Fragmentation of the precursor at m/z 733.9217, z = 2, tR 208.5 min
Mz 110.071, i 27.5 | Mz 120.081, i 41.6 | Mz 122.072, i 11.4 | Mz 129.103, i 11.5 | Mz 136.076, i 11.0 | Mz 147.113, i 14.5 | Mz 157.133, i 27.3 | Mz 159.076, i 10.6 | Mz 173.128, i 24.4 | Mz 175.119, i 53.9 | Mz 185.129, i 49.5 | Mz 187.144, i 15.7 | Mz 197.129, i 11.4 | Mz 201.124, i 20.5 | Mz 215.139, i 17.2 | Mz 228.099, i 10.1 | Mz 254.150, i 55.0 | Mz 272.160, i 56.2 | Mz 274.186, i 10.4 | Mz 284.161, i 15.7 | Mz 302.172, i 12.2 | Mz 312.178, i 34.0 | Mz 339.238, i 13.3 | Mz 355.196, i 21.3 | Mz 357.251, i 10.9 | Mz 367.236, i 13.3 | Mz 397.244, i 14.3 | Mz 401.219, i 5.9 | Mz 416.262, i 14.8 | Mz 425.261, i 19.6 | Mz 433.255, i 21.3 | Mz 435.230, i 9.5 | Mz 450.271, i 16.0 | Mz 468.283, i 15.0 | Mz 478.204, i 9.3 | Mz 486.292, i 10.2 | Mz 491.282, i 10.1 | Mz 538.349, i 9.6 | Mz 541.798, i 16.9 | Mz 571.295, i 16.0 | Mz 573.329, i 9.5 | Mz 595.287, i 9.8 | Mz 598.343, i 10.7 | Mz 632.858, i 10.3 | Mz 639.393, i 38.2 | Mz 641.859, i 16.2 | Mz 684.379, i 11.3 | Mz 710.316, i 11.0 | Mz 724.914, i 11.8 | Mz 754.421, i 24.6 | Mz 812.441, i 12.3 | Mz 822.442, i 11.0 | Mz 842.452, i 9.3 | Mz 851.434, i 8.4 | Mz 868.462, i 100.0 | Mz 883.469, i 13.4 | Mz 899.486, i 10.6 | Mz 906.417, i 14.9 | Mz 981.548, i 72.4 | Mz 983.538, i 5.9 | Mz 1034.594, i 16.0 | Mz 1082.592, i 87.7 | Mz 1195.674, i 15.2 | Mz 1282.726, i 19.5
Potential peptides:
- IASLTLNDTLLHR: 99%
Modified residues: none | Molecular formula: C64H111N19O20 | Theoretical neutral mass: 1465.8253 Da | Precursor mass error: +2.4 ppm | Backbone bonds with an ion: 11 of 12 | Protein match: Calpain-1 catalytic subunit (CAPN1, P07384) | Species: Homo sapiens | Neutral mass: 1465.829 Da | Residues whose order the peaks leave open: I1-A2
Marked peaks: {"110.07": "H immonium", "157.13": "a2", "159.08": "internal-AS", "173.13": "internal-SL-CO", "175.12": "y1", "185.13": "b2", "187.14": "internal-LT-CO", "197.13": "internal-LT-H2O", "201.12": "internal-SL", "215.14": "internal-LT", "254.15": "b3-H2O", "272.16": "b3", "284.16": "internal-SLT-H2O", "302.17": "internal-SLT", "312.18": "y2", "367.24": "b4-H2O", "425.26": "y3", "468.28": "b5-H2O", "486.29": "b5", "491.28": "y8^2+", "538.35": "y4", "541.80": "y9^2+", "598.34": "y10^2+", "632.86": "y11-H2O^2+", "639.39": "y5", "641.86": "y11^2+", "724.91": "precursor-H2O^2+", "754.42": "y6", "851.43": "y7-NH3", "868.46": "y7", "981.55": "y8", "1082.59": "y9", "1195.67": "y10"}

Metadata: The material is from Homo sapiens. Fragmented using HCD.